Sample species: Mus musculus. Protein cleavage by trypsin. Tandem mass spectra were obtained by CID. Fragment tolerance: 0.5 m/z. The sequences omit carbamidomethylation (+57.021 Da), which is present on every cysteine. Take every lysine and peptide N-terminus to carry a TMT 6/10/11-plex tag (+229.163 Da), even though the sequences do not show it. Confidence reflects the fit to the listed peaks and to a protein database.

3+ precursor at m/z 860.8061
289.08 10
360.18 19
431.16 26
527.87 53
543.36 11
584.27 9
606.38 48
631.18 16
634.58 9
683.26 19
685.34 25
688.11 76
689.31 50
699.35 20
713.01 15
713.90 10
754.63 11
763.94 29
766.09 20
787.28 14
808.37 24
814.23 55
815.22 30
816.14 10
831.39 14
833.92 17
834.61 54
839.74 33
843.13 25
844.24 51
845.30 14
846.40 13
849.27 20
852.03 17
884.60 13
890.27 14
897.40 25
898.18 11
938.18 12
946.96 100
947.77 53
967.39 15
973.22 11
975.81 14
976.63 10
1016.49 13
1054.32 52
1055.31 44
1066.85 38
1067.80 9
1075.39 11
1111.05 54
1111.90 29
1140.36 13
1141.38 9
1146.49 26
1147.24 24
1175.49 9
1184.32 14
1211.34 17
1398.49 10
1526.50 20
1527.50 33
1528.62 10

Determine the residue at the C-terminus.
Arginine, i.e. R.

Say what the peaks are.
[(289.08, "y3"), (360.18, "y4"), (431.16, "y5"), (527.87, "y12++"), (606.38, "b9++"), (631.18, "y7"), (683.26, "b4"), (685.34, "y15++"), (688.11, "y8"), (763.94, "b12++"), (787.28, "y9"), (814.23, "b5"), (815.22, "b5 M+1"), (844.24, "y10"), (845.30, "y10 M+1"), (897.40, "b15++"), (946.96, "b16++"), (975.81, "b17++"), (1054.32, "y12"), (1055.31, "y12 M+1"), (1075.39, "b19++"), (1111.05, "b20++"), (1140.36, "b8"), (1141.38, "b8 M+1"), (1146.49, "b21++"), (1211.34, "b9"), (1526.50, "b12")]

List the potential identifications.
* VLLQMPTQAGEEPLGVGSIAAGGR, 99%